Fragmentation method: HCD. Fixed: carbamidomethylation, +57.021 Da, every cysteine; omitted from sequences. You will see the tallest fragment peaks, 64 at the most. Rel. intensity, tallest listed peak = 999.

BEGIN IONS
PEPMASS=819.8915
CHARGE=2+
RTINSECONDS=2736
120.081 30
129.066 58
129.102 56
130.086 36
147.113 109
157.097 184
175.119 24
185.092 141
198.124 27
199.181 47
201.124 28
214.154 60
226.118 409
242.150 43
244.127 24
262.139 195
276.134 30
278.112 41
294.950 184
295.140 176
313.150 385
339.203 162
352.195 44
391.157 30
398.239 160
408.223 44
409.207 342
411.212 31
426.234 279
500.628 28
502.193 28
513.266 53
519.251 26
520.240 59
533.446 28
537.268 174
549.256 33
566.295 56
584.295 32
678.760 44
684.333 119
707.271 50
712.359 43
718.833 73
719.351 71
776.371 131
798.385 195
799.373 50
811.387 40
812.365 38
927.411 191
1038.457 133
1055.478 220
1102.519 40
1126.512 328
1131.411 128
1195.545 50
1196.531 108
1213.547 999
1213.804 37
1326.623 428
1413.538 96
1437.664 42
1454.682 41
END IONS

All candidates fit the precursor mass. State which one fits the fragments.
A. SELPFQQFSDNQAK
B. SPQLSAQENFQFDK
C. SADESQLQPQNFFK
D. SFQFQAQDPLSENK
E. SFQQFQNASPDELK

B fits best.

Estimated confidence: 0.99
Fragment ions: imm F (120.081), y1-H2O (129.102), y1-NH3 (130.086), y1 (147.113), a2 (157.097), b2 (185.092), internal-PQ-CO (198.124), internal-LS (201.124), internal-QL-CO (214.154), internal-PQ (226.118), internal-QL (242.150), y2-H2O (244.127), y2 (262.139), internal-FQ (276.134), b3-H2O (295.140), b3 (313.150), internal-PQL (339.203), internal-ENF (391.157), a4 (398.239), b4-H2O (408.223), y3 (409.207), b4 (426.234), b5 (513.266), y4-H2O (519.251), y4-NH3 (520.240), y4 (537.268), b6-H2O (566.295), b6 (584.295), y5 (684.333), b7 (712.359), y12-H2O(2+) (718.833), y13(2+) (776.371), y6 (798.385), y7 (927.411), y8-NH3 (1038.457), y8 (1055.478), b10 (1102.519), y9 (1126.512), y10-H2O (1195.545), y10-NH3 (1196.531), y10 (1213.547), y11 (1326.623), y12-NH3 (1437.664), y12 (1454.682)